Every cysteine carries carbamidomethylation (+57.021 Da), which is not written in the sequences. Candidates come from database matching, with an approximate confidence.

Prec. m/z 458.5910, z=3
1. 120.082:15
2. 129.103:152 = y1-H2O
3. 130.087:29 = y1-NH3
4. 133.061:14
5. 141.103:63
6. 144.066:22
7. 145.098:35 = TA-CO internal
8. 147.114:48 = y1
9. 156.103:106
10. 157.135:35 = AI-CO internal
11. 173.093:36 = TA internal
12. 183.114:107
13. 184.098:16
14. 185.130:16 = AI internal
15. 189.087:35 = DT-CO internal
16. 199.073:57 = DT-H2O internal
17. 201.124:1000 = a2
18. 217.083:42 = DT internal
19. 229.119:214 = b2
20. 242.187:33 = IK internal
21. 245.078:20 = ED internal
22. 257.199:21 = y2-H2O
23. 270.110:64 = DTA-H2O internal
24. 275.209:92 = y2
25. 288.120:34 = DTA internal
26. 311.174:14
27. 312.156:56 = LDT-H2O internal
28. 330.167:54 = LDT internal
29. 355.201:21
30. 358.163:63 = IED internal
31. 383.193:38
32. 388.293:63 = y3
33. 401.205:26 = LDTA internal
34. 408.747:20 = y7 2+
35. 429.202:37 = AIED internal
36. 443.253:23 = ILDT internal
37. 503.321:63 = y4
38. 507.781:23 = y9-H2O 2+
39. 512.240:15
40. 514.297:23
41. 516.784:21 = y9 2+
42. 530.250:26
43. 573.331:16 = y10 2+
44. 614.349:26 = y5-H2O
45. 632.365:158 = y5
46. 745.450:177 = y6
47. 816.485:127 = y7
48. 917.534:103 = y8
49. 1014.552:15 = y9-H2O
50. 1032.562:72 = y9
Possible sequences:
#1 DILDTAIEDIKK (very high)
Modified residues: none
Calculated monoisotopic mass: 1372.7450 Da
Mass error: +4.5 ppm
Explained intensity: 87%
Bonds covered: 10 of 11
Residues the ladder does not order: D1-I2

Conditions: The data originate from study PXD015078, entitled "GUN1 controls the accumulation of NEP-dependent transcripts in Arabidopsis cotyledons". organism=Arabidopsis thaliana. The sample: strain: Col-0; genotype: wild type; material: seedlings (cotyledons); treatment: none (no lincomycin); time: 6 days after sowing; extract: soluble protein fraction. The peptides result from digestion with trypsin. Spectra were acquired on Q Exactive.